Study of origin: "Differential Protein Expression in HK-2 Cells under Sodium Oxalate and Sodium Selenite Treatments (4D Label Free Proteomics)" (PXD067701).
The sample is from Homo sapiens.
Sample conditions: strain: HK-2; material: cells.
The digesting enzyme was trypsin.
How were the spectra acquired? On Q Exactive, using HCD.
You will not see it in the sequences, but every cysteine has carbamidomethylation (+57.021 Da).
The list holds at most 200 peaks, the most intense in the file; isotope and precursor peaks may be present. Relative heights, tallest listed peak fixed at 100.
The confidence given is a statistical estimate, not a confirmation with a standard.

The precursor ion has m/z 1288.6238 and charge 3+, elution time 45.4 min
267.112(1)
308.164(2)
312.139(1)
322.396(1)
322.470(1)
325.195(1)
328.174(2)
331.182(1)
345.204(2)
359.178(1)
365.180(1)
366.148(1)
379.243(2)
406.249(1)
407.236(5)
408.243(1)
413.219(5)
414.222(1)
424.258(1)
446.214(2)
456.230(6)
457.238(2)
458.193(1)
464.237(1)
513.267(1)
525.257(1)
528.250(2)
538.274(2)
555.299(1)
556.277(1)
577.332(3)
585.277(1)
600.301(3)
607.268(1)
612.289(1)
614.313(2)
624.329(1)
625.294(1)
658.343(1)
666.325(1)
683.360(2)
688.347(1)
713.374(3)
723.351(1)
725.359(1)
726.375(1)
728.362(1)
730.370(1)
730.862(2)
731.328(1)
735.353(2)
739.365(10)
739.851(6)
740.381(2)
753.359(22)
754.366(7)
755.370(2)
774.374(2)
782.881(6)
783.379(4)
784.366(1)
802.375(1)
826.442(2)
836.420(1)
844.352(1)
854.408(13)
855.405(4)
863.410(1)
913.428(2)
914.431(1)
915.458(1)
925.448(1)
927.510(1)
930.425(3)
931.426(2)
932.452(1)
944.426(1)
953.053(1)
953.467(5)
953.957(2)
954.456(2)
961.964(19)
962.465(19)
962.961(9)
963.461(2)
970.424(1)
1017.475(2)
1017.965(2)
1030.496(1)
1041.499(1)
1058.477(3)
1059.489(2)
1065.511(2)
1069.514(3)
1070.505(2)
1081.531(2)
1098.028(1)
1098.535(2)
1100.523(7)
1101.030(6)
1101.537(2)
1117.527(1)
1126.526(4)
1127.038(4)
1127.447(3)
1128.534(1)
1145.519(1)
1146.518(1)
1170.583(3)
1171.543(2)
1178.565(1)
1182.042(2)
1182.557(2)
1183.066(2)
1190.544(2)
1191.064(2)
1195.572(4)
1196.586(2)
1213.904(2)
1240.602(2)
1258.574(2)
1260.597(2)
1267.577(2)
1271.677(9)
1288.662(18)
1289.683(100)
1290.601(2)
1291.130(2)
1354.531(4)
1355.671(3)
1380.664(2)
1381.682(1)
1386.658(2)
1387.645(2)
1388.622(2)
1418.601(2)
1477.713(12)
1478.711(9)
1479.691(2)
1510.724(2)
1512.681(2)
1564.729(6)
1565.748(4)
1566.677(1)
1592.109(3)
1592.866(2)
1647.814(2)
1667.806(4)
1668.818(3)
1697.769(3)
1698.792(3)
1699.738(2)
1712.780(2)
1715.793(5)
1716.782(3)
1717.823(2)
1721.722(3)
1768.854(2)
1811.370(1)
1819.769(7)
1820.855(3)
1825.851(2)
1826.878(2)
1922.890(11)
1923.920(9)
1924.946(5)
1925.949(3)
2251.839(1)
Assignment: [Gln->pyro-Glu]-QVPVMQGTGM[Oxidation]QGASIQGGSQPGGFSPGQNQVTPQDHEK
Reliability: 90%
Monoisotopic mass: 3862.7639 Da; Intensity explained: 41%; Backbone bonds with an ion: 23 of 37; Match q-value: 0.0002; Neutral mass: 3862.850 Da
Explained peaks: 413.219 = y3 | 528.250 = y4 | 753.359 = y6 | 854.408 = y7 | 953.467 = y8 | 1081.531 = y9 | 1195.572 = y10 | 1380.664 = y12 | 1477.713 = y13 | 739.365 = y13++ | 1564.729 = y14 | 782.881 = y14++ | 1768.854 = y16 | 1825.851 = y17 | 913.428 = y17++ | 1922.890 = y18 | 961.964 = y18++ | 1069.514 = y20++ | 1098.028 = y21++ | 1126.526 = y22++ | 1190.544 = y23++ | 1290.601 = y25++ | 308.164 = b3 | 407.236 = b4 | 538.274 = b5 | 666.325 = b6 | 723.351 = b7 | 735.353 = y6-H2O | 1178.565 = y10-NH3 | 730.370 = y13-H2O++ | 730.862 = y13-NH3++ | 774.374 = y14-NH3++ | 1017.475 = y19-NH3++ | 1117.527 = y22-H2O++ | 1182.042 = y23-NH3++ | 863.410 = b9-H2O | 1267.577 = b13-NH3 | 1923.920 = b20-H2O | 267.112 = internal HE | 328.174 = internal PVM | 359.178 = internal VMQ | 456.230 = internal PVMQ | 408.243 = b4 13C | 414.222 = y3 13C | 457.238 = internal PVMQ 13C | 754.366 = y6 13C | 755.370 = y6 13C2 | 783.379 = y14++ 13C | 855.405 = y7 13C | 962.465 = y18++ 13C | 962.961 = y18++ 13C2 | 963.461 = y18++ 13C3 | 1098.535 = y21++ 13C | 1478.711 = y13 13C